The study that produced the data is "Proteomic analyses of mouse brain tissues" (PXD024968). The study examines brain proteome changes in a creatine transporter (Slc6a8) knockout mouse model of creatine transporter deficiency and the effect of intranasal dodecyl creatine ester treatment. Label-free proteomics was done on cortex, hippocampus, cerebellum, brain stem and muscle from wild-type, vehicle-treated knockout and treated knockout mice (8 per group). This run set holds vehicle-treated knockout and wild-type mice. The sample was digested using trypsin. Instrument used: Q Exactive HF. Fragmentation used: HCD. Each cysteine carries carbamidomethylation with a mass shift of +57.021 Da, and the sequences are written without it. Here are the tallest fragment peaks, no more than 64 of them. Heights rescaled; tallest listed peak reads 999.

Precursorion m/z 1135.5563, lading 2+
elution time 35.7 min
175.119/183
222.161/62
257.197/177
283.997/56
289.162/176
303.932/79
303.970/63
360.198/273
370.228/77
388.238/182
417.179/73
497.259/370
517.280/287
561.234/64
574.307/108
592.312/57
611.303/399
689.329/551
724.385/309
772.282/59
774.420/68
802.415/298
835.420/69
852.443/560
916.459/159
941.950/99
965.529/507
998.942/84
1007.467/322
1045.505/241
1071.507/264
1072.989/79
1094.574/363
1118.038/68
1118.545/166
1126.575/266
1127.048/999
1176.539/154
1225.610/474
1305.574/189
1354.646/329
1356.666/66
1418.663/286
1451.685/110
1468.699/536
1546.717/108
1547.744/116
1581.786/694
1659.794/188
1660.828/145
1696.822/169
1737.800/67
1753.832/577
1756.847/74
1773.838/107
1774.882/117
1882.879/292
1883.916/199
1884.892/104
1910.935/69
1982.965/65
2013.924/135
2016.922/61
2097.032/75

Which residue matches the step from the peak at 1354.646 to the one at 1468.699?
The gap is 114.053, which matches asparagine (N), residue mass 114.043.

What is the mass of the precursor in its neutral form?
From (m/z − 1.00728) × 2 we get 2269.098 Da.

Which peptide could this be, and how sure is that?
KKMEGDLNEMEIQLNHANR - 99%

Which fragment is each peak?
| m/z | ion |
|---|---|
| 175.119 | y1 |
| 257.197 | b2 |
| 289.162 | y2 |
| 360.198 | y3 |
| 370.228 | b3-H2O |
| 388.238 | b3 |
| 497.259 | y4 |
| 517.280 | b4 |
| 574.307 | b5 |
| 611.303 | y5 |
| 689.329 | b6 |
| 724.385 | y6 |
| 774.420 | a7 |
| 802.415 | b7 |
| 835.420 | y7-NH3 |
| 852.443 | y7 |
| 916.459 | b8 |
| 941.950 | y16++ |
| 965.529 | y8 |
| 998.942 | y17-NH3++ |
| 1007.467 | y17++ |
| 1045.505 | b9 |
| 1071.507 | y18++ |
| 1094.574 | y9 |
| 1127.048 | prec-NH3++ |
| 1176.539 | b10 |
| 1225.610 | y10 |
| 1305.574 | b11 |
| 1354.646 | y11 |
| 1418.663 | b12 |
| 1451.685 | y12-NH3 |
| 1468.699 | y12 |
| 1546.717 | b13 |
| 1581.786 | y13 |
| 1659.794 | b14 |
| 1696.822 | y14 |
| 1753.832 | y15 |
| 1756.847 | b15-NH3 |
| 1773.838 | b15 |
| 1882.879 | y16 |
| 1910.935 | b16 |
| 2013.924 | y17 |

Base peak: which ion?
m/z: 1127.048 | Ion: prec-NH3++ | Description: the whole peptide after loss of ammonia

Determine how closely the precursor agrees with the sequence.
Theoretical m/z 1135.5544; mass error +1.6 ppm.